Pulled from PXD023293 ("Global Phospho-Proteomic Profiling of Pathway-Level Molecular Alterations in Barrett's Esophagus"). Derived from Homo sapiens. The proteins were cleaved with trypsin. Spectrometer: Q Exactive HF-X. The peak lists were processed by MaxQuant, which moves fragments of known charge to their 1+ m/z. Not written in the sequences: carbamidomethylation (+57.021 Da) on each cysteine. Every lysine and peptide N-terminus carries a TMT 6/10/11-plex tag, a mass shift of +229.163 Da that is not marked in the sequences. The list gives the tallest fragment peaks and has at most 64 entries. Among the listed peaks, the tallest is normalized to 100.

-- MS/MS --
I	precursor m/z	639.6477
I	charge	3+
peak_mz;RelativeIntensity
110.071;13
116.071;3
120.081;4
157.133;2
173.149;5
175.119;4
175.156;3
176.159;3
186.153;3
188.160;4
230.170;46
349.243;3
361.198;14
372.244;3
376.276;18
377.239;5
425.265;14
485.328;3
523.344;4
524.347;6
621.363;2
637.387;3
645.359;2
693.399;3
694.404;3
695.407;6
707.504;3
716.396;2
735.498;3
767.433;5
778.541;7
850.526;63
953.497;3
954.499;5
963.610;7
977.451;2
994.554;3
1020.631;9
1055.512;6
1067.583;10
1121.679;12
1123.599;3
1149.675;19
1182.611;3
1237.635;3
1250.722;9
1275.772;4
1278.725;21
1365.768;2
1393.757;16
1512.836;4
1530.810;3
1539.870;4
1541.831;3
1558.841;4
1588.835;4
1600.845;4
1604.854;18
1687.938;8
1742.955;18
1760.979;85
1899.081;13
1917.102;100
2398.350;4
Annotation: 175.12 y1 +R, 361.20 y2 +W, 977.45 y7, 372.24 b2 +AA, 485.33 b3 +L, 645.36 b4 +C, 716.40 b5 +A, 1055.51 b8 +SHD, 110.07 imm(H), 230.17 tag ion
Candidates, best first:
#1 AALCASHDICIDWR, 0.85
PTMs: only the fixed ones; Error: -1.2 ppm; Matched intensity: 14%; Bonds covered: 8 of 13; Observed mass: 1915.921 Da; Peptide ends: one end was not made by the enzyme; Residues whose order the peaks leave open: A1-A2, S6-H7, I9-D12